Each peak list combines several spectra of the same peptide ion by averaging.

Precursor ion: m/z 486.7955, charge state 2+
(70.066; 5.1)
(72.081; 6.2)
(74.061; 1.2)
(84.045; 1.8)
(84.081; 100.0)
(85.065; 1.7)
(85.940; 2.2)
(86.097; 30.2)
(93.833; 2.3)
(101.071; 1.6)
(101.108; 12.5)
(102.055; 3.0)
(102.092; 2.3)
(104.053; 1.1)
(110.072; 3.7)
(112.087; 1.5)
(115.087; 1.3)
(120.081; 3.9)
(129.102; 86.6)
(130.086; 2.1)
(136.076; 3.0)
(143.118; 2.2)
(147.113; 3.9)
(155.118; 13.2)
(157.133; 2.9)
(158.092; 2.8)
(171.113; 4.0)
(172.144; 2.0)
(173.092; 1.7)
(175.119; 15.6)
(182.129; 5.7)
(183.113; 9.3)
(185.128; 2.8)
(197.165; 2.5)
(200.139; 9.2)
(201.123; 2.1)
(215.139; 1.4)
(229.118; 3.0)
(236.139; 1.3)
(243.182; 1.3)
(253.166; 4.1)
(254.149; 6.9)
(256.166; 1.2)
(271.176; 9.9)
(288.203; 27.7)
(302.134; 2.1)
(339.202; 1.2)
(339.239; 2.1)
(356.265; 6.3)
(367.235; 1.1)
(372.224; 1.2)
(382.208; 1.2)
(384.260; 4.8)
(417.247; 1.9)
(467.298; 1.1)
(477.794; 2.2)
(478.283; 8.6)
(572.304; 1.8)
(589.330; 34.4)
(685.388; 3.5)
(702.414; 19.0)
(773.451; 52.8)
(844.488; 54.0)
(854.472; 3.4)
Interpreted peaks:
m/z 74.061: imm. T
m/z 84.045: imm. E-H2O
m/z 84.081: imm. K-NH3
m/z 86.097: imm. L/I
m/z 101.108: a1
m/z 102.055: imm. E
m/z 112.087: imm. R-NH3
m/z 157.133: internal AI-CO
m/z 158.092: y1-NH3
m/z 172.144: a2
m/z 173.092: internal TA
m/z 175.119: y1
m/z 182.129: b2-H2O
m/z 183.113: b2-NH3
m/z 185.128: internal AI
m/z 200.139: b2
m/z 215.139: internal IT
m/z 243.182: a3
m/z 253.166: b3-H2O
m/z 254.149: b3-NH3
m/z 256.166: internal AAI
m/z 271.176: b3
m/z 288.203: y2
m/z 302.134: internal TAE
m/z 356.265: a4
m/z 367.235: b4-NH3
m/z 384.260: b4
m/z 417.247: y3
m/z 467.298: b5-H2O
m/z 477.794: parent-H2O(2+)
m/z 478.283: parent-NH3(2+)
m/z 572.304: y5-NH3
m/z 589.330: y5
m/z 685.388: b7
m/z 702.414: y6
m/z 773.451: y7
m/z 844.488: y8
Proposed sequence: KAAITAEIR
Assignment confidence: 0.99
Molecular formula: C42H77N13O13
Monoisotopic mass: 971.5764 Da
Bond coverage: 7 of 8
Protein's organism: Escherichia coli
Stretches of unproven order: T5-A6

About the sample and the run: Biological source: Escherichia coli. Ion dissociation was performed by HCD.